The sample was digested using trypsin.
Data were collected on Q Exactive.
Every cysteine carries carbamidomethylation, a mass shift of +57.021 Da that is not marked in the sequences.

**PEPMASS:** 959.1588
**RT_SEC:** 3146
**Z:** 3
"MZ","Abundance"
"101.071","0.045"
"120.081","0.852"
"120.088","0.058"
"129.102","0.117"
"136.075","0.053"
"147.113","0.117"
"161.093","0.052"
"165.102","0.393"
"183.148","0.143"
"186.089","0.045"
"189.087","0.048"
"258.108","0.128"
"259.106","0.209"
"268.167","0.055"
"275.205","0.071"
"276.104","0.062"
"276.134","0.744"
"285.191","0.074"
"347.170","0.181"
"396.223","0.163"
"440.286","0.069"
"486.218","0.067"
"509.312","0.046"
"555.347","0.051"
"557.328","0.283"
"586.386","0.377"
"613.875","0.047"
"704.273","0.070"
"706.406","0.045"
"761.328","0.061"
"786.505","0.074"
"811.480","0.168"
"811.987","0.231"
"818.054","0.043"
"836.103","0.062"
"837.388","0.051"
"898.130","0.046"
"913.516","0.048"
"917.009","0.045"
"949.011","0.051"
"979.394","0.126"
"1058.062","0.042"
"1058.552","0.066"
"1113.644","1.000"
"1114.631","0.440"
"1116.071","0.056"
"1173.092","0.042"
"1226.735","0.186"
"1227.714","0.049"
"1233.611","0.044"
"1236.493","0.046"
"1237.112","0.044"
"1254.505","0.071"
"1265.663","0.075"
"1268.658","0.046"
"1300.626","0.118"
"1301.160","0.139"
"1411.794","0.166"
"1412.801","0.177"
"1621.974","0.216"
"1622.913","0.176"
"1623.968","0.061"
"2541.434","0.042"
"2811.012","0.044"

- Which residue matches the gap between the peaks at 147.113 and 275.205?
  The distance between the peaks is 128.092, which fits the residue mass of lysine (K), 128.095.

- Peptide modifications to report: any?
  Yes. To report: dioxidation on W8 and oxidation on M11.

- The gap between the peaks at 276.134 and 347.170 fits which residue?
  A difference of 71.036 is observed; it matches alanine (A), residue mass 71.037.

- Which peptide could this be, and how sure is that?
  FQAGELDW[+31.9898]AGM[+15.9949]PLGQLPTESLPTLKK
Reliability: 90%
Could also be: none in contention

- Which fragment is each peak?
  y1 at 147.113 | y2 at 275.205 | y5 at 586.386 | y7 at 786.505 | y10 at 1113.644 | y10^2+ at 557.328 | y11 at 1226.735 | y11^2+ at 613.875 | y13 at 1411.794 | y13^2+ at 706.406 | y15 at 1621.974 | y15^2+ at 811.480 | y17^2+ at 913.516 | y18^2+ at 949.011 | y19^2+ at 1058.062 | b2 at 276.134 | b3 at 347.170 | b11 at 1254.505 | y1-H2O at 129.102 | y5-NH3^2+ at 285.191 | b2-NH3 at 259.106 | b11-H2O at 1236.493 | int(AGE) at 258.108 | int(PLG) at 268.167 | int(PLGQ) at 396.223 | int(PTLK) at 440.286 | immonium Q at 101.071 | immonium F at 120.081 | y15^2+ M+1 at 811.987 | y13 M+1 at 1412.801

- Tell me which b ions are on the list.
  b2, b3 and b11.

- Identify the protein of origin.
  Oligopeptide-binding protein OppA (oppA, P24141), residues 263 to 288.

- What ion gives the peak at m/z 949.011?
  At m/z 949.011 the ion is y18^2+, which denotes the last 18 residues (AGMPLGQLPTESLPTLKK), charge 2+.